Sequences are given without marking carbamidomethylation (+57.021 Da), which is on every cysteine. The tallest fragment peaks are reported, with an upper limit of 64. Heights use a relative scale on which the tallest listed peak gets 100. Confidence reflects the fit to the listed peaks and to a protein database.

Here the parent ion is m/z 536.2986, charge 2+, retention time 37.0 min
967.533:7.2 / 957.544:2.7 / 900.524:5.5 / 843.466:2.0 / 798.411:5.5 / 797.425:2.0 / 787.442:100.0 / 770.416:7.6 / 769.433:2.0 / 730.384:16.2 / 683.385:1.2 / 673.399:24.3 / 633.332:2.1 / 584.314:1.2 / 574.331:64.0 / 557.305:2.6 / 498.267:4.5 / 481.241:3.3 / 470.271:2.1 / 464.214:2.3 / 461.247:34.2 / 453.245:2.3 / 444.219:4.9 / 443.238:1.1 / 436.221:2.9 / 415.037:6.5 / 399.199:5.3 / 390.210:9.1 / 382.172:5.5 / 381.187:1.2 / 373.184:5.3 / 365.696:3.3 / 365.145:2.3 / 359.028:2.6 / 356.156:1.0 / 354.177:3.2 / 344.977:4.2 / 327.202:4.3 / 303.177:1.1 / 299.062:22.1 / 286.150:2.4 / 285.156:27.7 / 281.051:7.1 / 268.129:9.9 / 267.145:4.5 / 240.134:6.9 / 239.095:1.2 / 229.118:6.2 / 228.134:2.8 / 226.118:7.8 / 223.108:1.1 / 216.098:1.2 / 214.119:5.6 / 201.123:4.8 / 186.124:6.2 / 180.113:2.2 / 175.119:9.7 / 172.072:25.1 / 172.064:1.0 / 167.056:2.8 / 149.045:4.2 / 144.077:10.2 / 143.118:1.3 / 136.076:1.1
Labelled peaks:
  175.119 y1
  303.177 y2
  390.210 y3
  461.247 y4
  574.331 y5
  673.399 y6
  787.442 y7
  900.524 y8
  957.544 y9
  172.072 b2
  285.156 b3
  399.199 b4
  498.267 b5
  286.150 y2-17
  373.184 y3-17
  443.238 y4-18
  444.219 y4-17
  557.305 y5-17
  770.416 y7-17
  470.271 y9-18^2
  267.145 b3-18
  268.129 b3-17
  381.187 b4-18
  382.172 b4-17
  481.241 b5-17
  144.077 a2
  186.124 int(NV-28)
  214.119 int(NV)
  216.098 int(SQ)
  228.134 int(IN)
  327.202 int(INV)
Peptide: NGINVIASQR
Posterior probability: 99%
Mods: none
Molecular formula: C44H78N16O15
Error: -0.6 ppm
Bonds covered: 9 of 9
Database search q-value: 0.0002
From protein: Titin (Ttn, A2ASS6)
Measured neutral mass: 1070.583 Da

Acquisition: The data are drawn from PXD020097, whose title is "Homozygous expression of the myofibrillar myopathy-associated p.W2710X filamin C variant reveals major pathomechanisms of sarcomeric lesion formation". The sample was taken from Mus musculus. The study examines homozygous knock-in mice carrying the myofibrillar myopathy-associated filamin C p.W2711X truncation to uncover mechanisms of sarcomeric lesion formation. Type I and type II fibers were laser-microdissected from soleus muscle of homozygous and wild-type mice and compared by label-free spectral-counting proteomics. Digestion of the proteins employed trypsin. Spectra from Q Exactive.